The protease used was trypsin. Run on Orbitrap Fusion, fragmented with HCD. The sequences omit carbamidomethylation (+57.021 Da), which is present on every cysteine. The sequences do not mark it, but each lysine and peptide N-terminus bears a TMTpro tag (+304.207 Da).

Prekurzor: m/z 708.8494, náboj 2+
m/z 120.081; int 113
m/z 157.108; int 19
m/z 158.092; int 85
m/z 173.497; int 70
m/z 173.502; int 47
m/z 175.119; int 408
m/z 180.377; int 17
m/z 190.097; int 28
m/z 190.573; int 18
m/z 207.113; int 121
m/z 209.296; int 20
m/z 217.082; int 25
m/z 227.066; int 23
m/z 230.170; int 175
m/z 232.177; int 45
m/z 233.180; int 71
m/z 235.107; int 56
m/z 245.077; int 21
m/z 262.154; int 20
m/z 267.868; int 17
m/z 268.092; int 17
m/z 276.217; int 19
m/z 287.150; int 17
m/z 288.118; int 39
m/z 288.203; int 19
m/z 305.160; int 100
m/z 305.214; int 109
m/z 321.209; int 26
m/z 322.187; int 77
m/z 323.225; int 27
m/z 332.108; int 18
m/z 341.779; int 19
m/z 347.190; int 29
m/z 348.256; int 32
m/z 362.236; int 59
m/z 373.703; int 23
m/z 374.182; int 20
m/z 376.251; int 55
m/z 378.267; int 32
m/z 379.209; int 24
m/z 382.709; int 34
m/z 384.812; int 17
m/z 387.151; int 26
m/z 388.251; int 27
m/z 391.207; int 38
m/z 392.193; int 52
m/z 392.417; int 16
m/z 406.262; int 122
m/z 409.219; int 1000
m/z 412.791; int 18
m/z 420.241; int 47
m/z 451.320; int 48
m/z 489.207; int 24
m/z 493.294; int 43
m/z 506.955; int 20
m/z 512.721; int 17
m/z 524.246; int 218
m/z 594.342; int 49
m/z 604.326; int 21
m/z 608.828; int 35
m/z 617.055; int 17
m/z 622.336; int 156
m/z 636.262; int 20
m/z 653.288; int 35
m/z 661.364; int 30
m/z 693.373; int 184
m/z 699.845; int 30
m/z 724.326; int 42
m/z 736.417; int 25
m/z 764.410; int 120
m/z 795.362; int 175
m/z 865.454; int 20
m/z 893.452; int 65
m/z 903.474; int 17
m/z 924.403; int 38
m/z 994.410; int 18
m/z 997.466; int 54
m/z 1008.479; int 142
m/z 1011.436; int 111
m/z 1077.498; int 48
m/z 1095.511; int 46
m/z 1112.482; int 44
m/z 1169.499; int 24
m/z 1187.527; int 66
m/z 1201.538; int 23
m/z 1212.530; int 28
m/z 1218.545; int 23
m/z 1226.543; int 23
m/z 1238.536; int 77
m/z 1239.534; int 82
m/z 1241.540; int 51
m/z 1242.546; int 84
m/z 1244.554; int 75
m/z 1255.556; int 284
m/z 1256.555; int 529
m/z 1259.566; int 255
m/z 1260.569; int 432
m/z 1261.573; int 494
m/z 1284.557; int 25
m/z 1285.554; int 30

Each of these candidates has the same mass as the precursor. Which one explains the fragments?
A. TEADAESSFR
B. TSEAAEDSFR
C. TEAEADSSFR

TSEAAEDSFR, listed as B.

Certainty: 99%
Fragment matches:
175.119 y1
322.187 y2
409.219 y3
524.246 y4
653.288 y5
724.326 y6
795.362 y7
924.403 y8
1011.436 y9
406.262 b1
493.294 b2
622.336 b3
693.373 b4
764.410 b5
893.452 b6
1008.479 b7
1095.511 b8
157.108 y1-H2O
158.092 y1-NH3
305.160 y2-NH3
391.207 y3-H2O
392.193 y3-NH3
636.262 y5-NH3
994.410 y9-NH3
604.326 b3-H2O
1077.498 b8-H2O
378.267 a1
594.342 a3
736.417 a5
865.454 a6
699.845 parent-H2O^2+
207.113 int SF-CO
217.082 int SE
227.066 int ED-H2O
235.107 int SF
245.077 int ED
288.118 int SEA
332.108 int EDS
387.151 int AAED
120.081 immonium F
305.214 tag ion